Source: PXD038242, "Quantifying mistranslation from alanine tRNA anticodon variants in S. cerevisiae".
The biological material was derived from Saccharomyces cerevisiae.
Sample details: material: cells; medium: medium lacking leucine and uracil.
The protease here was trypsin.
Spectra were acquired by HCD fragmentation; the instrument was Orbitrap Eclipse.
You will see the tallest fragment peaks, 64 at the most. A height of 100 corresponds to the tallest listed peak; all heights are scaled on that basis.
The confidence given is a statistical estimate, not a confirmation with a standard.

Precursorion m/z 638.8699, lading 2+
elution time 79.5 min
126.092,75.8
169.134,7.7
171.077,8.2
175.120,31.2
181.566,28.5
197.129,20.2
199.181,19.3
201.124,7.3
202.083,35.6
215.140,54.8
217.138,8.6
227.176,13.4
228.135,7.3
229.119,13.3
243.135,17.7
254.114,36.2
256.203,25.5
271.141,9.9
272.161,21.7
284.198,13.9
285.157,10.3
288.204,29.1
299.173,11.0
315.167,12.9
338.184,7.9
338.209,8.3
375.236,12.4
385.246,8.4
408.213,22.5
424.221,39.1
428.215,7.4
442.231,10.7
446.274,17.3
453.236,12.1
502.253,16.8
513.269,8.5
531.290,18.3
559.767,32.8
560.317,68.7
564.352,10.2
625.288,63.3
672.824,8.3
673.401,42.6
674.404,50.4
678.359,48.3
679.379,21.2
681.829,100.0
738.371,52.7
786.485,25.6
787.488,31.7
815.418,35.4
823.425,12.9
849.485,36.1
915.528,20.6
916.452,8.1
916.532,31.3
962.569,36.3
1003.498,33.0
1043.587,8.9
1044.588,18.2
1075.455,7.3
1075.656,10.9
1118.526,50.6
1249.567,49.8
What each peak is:
- 126.092: immonium K(ac)-17
- 962.569: y7
- 849.485: y6
- 202.083: b2
- 175.120: y1
- 679.379: y5
- 315.167: b3
- 1075.656: y8
- 564.352: y4
- 338.184: y2
Peptide matches:
- SNILK(+42.01)DLIYR (90%)
Modified residues: acetylation on K5 | Molecular formula: C58H97N15O17 | Monoisotopic mass: 1275.7187 Da | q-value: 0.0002 | Protein match: Structural maintenance of chromosomes protein 1 (SMC1, P32908) | Residues: 59-68 | Order not shown by the fragments: S1-N2